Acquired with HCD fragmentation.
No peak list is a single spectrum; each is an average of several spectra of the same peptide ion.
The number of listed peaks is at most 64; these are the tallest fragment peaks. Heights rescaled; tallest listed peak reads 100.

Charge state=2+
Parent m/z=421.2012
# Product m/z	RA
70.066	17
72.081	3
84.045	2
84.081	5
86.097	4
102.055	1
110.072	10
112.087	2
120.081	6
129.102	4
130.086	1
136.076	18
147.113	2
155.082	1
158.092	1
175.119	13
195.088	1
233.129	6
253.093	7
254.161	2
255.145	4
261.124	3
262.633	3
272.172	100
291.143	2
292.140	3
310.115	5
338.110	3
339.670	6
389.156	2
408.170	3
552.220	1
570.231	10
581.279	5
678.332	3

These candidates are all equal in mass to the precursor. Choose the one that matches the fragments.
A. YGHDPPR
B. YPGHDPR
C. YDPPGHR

Best fit: B

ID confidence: 99%
Annotation: immonium P = 70.07; immonium H = 110.07; immonium R-NH3 = 112.09; immonium Y = 136.08; PG internal = 155.08; y_1-NH3 = 158.09; y_1 = 175.12; GH internal = 195.09; a_2 = 233.13; HD internal = 253.09; y_2-H2O = 254.16; y_2-NH3 = 255.15; b_2 = 261.12; y_4^2 = 262.63; y_2 = 272.17; y_5^2 = 291.14; PGH internal = 292.14; GHD internal = 310.12; y_6^2 = 339.67; b_5-H2O = 552.22; b_5 = 570.23; y_5 = 581.28; y_6 = 678.33